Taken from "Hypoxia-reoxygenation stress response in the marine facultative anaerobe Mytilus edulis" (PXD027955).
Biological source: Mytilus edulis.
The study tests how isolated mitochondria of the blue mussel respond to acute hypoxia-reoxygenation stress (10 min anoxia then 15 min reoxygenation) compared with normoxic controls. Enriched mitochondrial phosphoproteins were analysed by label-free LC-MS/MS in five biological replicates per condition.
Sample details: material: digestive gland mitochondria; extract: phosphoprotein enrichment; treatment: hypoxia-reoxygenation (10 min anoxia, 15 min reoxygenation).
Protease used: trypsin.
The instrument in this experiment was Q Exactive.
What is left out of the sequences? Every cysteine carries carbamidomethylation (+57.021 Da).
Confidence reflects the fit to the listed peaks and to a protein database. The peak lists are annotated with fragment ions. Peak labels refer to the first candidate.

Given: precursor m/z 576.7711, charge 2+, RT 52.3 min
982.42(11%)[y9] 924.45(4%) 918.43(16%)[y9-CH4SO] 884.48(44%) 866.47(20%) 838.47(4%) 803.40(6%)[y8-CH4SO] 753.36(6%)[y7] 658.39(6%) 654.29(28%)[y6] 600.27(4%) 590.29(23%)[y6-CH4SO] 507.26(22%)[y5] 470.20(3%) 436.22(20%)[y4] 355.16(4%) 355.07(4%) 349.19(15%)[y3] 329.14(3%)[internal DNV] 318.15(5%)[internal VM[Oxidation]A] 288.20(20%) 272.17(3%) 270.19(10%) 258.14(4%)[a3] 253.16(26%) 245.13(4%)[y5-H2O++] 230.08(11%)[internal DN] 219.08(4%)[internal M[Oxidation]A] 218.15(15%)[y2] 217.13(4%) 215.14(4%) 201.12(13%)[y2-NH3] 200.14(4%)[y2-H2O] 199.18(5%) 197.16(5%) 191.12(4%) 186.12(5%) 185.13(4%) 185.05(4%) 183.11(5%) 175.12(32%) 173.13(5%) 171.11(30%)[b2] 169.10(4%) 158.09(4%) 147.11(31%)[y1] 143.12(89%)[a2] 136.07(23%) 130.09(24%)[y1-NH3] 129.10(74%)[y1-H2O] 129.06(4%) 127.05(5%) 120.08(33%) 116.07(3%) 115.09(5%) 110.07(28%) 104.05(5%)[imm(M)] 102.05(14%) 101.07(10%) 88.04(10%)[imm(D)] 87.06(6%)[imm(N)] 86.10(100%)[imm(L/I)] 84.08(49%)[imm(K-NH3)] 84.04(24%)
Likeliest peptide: GLDNVM[Oxidation]ASMAK, very high
Share of listed intensity explained: 62%
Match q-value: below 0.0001